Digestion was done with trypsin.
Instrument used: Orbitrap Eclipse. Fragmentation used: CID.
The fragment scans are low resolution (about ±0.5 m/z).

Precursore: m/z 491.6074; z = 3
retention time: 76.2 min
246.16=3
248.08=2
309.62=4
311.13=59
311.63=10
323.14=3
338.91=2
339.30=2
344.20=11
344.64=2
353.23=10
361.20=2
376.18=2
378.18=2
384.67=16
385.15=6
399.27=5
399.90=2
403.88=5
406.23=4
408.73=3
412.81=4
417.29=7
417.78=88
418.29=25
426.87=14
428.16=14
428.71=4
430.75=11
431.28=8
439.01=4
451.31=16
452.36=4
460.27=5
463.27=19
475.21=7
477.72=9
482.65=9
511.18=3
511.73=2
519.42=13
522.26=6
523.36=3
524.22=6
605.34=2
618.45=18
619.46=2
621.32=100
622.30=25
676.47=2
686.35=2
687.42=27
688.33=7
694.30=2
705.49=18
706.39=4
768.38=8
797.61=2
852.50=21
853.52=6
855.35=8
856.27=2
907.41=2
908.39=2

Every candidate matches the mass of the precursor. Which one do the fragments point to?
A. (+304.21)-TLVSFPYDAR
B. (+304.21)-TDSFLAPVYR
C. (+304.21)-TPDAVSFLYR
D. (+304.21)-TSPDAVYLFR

A
Matching the b and y ions to the spectrum gives 15 for A, 2 for B, 5 for C and 4 for D.

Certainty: very strong
Fragment ions: {"246.16": "y2", "311.13": "y5++", "344.20": "y3-NH3", "353.23": "b4++", "361.20": "y3", "384.67": "y6++", "406.23": "b1", "417.78": "b5-H2O++", "426.87": "b5++", "428.16": "y7++", "477.72": "y8++", "519.42": "b2", "524.22": "y4", "618.45": "b3", "619.46": "b3 isotope", "621.32": "y5", "622.30": "y5 isotope", "687.42": "b4-H2O", "688.33": "b4-H2O isotope", "705.49": "b4", "706.39": "b4 isotope", "768.38": "y6", "852.50": "b5", "853.52": "b5 isotope", "855.35": "y7", "856.27": "y7 isotope"}